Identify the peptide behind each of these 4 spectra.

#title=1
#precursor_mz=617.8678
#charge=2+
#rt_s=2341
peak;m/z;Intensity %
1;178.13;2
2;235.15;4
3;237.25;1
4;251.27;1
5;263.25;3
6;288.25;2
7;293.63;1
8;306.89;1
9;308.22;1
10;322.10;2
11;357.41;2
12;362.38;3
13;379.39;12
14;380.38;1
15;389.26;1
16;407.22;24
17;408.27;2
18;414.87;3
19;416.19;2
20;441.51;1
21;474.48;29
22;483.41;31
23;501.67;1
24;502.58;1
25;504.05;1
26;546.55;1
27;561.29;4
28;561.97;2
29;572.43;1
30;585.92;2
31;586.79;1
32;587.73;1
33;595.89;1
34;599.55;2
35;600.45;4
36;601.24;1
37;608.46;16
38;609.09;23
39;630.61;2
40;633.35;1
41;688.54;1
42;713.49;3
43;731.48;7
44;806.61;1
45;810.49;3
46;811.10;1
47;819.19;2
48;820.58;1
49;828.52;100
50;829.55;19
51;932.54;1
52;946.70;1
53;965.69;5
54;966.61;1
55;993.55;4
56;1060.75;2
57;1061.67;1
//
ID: LGVHPTTLIQR
Certainty: near certain, 99%
Could also be: none found
Elemental formula: C55H95N17O15
Intensity explained: 78%
Fragment annotation:
- 416.19: y(3)
- 630.61: y(5)
- 731.48: y(6)
- 828.52: y(7)
- 414.87: y(7)(2+)
- 965.69: y(8)
- 483.41: y(8)(2+)
- 561.29: y(10)(2+)
- 407.22: b(4)
- 713.49: y(6)-H2O
- 357.41: y(6)-H2O(2+)
- 810.49: y(7)-H2O
- 474.48: y(8)-H2O(2+)
- 379.39: a(4)
- 609.09: precursor-H2O(2+)
- 408.27: b(4)+i
- 829.55: y(7)+i
- 966.61: y(8)+i

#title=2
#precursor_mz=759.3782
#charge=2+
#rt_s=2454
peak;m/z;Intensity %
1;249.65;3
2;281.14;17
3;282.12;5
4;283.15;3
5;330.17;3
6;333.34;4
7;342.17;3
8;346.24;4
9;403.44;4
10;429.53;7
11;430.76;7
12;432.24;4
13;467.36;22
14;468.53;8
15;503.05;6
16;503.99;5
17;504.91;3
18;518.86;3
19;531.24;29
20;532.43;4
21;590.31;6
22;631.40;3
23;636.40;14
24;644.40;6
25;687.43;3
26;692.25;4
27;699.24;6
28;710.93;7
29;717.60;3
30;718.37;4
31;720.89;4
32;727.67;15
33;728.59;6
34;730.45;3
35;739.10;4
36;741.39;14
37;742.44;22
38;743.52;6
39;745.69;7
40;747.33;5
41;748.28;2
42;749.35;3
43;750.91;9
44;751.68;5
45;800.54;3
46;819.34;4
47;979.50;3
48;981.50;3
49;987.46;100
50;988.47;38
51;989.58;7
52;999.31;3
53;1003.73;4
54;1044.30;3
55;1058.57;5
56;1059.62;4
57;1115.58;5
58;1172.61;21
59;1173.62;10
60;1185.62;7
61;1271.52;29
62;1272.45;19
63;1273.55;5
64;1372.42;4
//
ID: VM(ox)VGGAPATQAWADK
Certainty: near certain, 99%
Could also be: none found
Elemental formula: C66H104N18O21S
Intensity explained: 56%
From protein: Dimethylamine methyltransferase corrinoid protein (MMINT_09030, R9T5N0)
Fragment annotation:
- 333.34: y(3)
- 590.31: y(5)
- 718.37: y(6)
- 819.34: y(7)
- 987.46: y(9)
- 1058.57: y(10)
- 1115.58: y(11)
- 1172.61: y(12)
- 1271.52: y(13)
- 636.40: y(13)(2+)
- 346.24: b(3)
- 531.24: b(6)
- 699.24: b(8)
- 800.54: b(9)
- 1185.62: b(12)
- 981.50: b(11)-H2O
- 432.24: a(5)
- 532.43: b(6)+i
- 988.47: y(9)+i
- 1059.62: y(10)+i
- 1173.62: y(12)+i
- 1272.45: y(13)+i

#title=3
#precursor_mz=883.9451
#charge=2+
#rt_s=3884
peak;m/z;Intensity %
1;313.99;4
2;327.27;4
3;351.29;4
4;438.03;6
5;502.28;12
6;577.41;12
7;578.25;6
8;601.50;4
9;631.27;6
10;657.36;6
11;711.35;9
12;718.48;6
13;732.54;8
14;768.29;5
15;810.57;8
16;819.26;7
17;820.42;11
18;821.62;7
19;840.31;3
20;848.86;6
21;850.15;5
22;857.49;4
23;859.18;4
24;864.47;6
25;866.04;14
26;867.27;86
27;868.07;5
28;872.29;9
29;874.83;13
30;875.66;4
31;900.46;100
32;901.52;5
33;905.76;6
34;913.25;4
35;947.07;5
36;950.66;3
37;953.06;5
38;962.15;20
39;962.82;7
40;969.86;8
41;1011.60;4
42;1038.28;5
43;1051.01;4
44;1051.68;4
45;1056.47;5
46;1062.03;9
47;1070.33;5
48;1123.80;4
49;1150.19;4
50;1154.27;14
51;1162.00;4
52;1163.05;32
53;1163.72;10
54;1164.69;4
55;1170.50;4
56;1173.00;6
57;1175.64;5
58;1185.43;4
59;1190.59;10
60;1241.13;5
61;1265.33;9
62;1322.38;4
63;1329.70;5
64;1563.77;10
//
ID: (pyro)-QVNISGEGVPAMVGSGPGK
Certainty: near certain, 99%
Could also be: none found
Elemental formula: C75H123N21O26S
Intensity explained: 42%
From protein: McrD (methyl-coenzyme M reductase operon protein D) (mcrD, A0AAT8XUI9)
Fragment annotation:
- 502.28: y(6)
- 732.54: y(8)
- 900.46: y(10)
- 1056.47: y(12)
- 1329.70: y(15)
- 711.35: b(7)
- 768.29: b(8)
- 867.27: b(9)
- 1563.77: b(17)
- 874.83: precursor-H2O(2+)
- 901.52: y(10)+i

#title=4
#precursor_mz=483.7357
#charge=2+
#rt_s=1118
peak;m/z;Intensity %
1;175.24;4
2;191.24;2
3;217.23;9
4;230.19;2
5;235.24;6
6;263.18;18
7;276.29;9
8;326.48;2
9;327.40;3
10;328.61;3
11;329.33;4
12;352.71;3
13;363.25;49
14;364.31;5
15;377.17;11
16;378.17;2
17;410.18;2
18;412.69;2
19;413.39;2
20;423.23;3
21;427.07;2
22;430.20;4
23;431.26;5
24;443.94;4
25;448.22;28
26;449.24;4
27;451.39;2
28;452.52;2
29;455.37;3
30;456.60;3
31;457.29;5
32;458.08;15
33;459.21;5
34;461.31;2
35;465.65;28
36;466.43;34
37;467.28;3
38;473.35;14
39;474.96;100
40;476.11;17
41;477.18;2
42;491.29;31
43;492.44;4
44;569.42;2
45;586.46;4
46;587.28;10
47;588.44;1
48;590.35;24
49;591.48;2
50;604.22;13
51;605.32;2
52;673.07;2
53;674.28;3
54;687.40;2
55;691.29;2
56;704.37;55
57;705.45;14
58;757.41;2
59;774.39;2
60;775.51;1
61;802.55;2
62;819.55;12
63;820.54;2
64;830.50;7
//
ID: FDNVQSTR
Certainty: near certain, 98%
Could also be: none found
Elemental formula: C40H63N13O15
Intensity explained: 69%
Fragment annotation:
- 175.24: y(1)
- 276.29: y(2)
- 363.25: y(3)
- 491.29: y(4)
- 590.35: y(5)
- 704.37: y(6)
- 352.71: y(6)(2+)
- 819.55: y(7)
- 263.18: b(2)
- 377.17: b(3)
- 604.22: b(5)
- 691.29: b(6)
- 473.35: y(4)-H2O
- 687.40: y(6)-NH3
- 587.28: b(5)-NH3
- 674.28: b(6)-NH3
- 235.24: a(2)
- 448.22: a(4)
- 474.96: precursor-H2O(2+)
- 364.31: y(3)+i
- 378.17: b(3)+i
- 492.44: y(4)+i
- 588.44: b(5)-NH3+i
- 591.48: y(5)+i
- 605.32: b(5)+i
- 705.45: y(6)+i
- 820.54: y(7)+i

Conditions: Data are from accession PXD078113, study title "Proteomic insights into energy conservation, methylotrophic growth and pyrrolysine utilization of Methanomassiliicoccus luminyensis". Sampled organism(s): Methanomassiliicoccus luminyensis B10. The study compares the proteome of the hydrogen-dependent methylotrophic methanogen Methanomassiliicoccus luminyensis grown on different methyl substrates (methanol, methanol plus acetate, methanol plus trimethylamine, trimethylamine alone) in triplicate cultures. It examines methyltransferases, energy conservation complexes and pyrrolysine utilization, including amber codon readthrough. Cleavage enzyme: trypsin. Measured on LTQ Orbitrap (CID). Fragment masses are of low resolution, good to about 0.5 m/z.